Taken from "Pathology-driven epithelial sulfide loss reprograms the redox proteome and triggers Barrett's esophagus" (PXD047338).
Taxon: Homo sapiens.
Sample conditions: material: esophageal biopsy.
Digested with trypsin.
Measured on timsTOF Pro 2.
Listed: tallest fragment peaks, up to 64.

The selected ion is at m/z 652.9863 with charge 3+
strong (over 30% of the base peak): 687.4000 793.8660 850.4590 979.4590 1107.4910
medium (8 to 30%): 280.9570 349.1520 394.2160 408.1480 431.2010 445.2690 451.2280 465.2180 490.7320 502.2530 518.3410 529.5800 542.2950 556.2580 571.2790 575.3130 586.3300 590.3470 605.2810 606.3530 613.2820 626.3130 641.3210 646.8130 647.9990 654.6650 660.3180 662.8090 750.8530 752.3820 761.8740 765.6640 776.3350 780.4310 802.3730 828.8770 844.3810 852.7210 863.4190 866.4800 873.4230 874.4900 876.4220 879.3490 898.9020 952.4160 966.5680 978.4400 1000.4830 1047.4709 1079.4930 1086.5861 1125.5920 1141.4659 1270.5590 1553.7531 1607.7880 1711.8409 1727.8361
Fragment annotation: 445.27 = y4; 687.40 = y6; 850.46 = y7; 662.81 = y11^2; 863.42 = b8; 978.44 = b9; 1107.49 = b10; 1270.56 = b11; 1711.84 = y15-NH3; 1079.49 = a10; 556.26 = internal PITED
Interpretation: LDGHPITEDEYLENALK
Confidence: probable
Lower-ranked matches: none in contention
Mods: none
Elemental formula: C86H133N21O31
Mass error: -5.4 ppm
Explained intensity: 35%
Bonds covered: 6 of 16
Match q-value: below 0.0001
Taxon: Homo sapiens
Observed mass: 1955.937 Da
Residues whose order the peaks leave open: L1-I6, T7-E8, L12-E13, N14-K17